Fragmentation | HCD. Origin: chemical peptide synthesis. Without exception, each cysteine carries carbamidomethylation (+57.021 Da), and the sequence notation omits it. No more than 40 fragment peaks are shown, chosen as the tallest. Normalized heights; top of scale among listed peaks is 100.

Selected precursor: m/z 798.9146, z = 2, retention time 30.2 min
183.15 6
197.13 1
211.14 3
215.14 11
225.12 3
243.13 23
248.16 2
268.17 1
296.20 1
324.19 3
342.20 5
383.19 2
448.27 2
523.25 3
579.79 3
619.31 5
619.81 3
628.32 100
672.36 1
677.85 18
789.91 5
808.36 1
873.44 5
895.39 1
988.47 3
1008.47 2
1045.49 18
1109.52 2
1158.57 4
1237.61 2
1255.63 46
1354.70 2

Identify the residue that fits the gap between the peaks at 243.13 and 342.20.
The residue mass of valine (V) is 99.07, which matches the gap of 99.07.

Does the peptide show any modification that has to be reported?
No reportable modification.

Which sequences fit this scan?
EIVPIGDSNSHSLTK, 0.99

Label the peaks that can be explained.
int. PI-CO = 183.15, int. VP = 197.13, int. PI = 211.14, a2 = 215.14, b2-H2O = 225.12, b2 = 243.13, y2 = 248.16, int. PIG = 268.17, b3-H2O = 324.19, b3 = 342.20, int. PIGD = 383.19, y4 = 448.27, y10(2+) = 523.25, y11(2+) = 579.79, y12-H2O(2+) = 619.31, y12-NH3(2+) = 619.81, y12(2+) = 628.32, y13(2+) = 677.85, precursor-H2O(2+) = 789.91, y8 = 873.44, y9 = 988.47, y10 = 1045.49, y11 = 1158.57, y12-H2O = 1237.61, y12 = 1255.63, y13 = 1354.70

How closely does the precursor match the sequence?
The m/z should be 798.9150 in theory, so the error is -0.5 ppm.

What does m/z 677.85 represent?
The ion y13(2+) gives the peak at m/z 677.85; it corresponds to the last 13 residues (VPIGDSNSHSLTK), charge 2+.

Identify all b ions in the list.
b2 and b3.